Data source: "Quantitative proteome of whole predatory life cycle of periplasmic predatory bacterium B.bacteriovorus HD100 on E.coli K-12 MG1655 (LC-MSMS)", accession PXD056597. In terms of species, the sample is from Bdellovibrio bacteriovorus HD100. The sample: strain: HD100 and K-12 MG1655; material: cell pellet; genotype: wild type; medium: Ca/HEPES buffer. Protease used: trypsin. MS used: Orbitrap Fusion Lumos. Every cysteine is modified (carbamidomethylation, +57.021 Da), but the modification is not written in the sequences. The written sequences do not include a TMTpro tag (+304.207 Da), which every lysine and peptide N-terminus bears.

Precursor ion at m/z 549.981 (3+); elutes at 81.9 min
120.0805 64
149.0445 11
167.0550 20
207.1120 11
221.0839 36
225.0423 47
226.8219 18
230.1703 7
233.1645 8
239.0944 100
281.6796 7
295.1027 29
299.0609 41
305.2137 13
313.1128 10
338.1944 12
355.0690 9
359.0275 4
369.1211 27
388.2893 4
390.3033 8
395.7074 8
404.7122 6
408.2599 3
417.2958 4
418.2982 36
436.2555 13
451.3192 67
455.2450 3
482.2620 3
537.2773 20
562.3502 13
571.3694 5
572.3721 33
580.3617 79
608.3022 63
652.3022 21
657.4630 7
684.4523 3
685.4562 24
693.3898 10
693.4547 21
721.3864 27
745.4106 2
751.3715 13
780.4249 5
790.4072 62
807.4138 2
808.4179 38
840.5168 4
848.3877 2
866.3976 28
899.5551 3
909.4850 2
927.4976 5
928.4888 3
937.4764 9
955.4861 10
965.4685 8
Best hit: MDGISFLEK
Assignment confidence: 0.99
Molecular formula: C62[13C]14H124N12[15N]4O21S | Bond coverage: 7 of 8 | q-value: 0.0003 | From protein: Protein-glutamate methylesterase/protein-glutamine glutaminase (cheB, P62635) | Species: Bdellovibrio bacteriovorus | Residues whose order the peaks leave open: D2-G3
Fragment matches: 120.0805 -> Imm-F, 281.6796 -> y2-18^2, 305.2137 -> whole tag, 408.2599 -> a1, 436.2555 -> b1, 451.3192 -> y1, 562.3502 -> y2-18, 580.3617 -> y2, 608.3022 -> b3, 693.3898 -> a4, 721.3864 -> b4, 780.4249 -> a5, 790.4072 -> b5-18, 808.4179 -> b5, 840.5168 -> y4, 927.4976 -> a6, 937.4764 -> b6-18, 955.4861 -> b6